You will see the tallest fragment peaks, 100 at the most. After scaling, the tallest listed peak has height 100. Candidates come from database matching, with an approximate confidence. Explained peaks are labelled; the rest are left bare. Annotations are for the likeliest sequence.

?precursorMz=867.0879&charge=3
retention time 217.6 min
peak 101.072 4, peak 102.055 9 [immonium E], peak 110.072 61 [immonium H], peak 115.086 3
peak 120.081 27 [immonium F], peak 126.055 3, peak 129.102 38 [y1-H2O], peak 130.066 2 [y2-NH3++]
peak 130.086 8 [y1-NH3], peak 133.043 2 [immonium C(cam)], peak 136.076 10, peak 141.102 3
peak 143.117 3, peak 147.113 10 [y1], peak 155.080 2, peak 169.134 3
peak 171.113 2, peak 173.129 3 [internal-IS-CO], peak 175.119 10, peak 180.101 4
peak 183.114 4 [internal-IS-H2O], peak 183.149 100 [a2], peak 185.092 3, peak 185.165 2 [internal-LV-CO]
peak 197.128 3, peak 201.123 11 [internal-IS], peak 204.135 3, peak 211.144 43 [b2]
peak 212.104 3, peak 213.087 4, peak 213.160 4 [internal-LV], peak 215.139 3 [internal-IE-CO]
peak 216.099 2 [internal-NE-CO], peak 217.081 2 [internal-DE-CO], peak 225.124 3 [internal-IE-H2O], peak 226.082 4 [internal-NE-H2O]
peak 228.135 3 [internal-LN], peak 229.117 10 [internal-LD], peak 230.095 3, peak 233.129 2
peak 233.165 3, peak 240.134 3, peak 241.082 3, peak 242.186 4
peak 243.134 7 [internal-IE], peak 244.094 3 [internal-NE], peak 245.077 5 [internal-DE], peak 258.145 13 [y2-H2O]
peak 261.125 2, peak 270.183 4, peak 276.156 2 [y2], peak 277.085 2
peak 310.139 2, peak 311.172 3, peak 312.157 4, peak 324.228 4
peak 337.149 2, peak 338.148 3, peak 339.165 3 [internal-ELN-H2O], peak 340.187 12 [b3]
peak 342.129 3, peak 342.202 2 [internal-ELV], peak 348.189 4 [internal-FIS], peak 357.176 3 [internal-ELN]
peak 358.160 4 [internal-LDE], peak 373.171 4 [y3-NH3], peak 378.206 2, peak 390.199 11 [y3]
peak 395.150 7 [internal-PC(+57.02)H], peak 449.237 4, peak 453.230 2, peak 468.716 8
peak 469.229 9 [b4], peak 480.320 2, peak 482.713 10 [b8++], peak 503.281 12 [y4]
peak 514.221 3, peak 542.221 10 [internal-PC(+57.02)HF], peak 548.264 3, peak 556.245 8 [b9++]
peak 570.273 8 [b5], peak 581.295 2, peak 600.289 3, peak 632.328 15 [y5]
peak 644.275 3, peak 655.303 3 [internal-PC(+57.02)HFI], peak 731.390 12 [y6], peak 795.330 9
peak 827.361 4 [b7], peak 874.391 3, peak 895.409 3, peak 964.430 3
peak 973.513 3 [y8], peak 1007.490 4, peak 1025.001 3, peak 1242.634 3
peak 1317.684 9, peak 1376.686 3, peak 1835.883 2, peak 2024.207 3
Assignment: PIEETPC(+57.02)HFISSLDELVELNEK (99%)
Modified residues: carbamidomethylation on C7; Chemical formula: C114H179N27O40S; Matched intensity: 74%; Organism: Homo sapiens

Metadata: The sample was obtained from Homo sapiens. Experimental condition: strain: HUVEC (primary human umbilical vein endothelial cells); material: endothelial cells; treatment: interleukin 1-beta; extract: nuclear protein fraction; method: label-free DDA, Q Exactive. Proteins were subjected to digestion with trypsin. Fragmentation: HCD.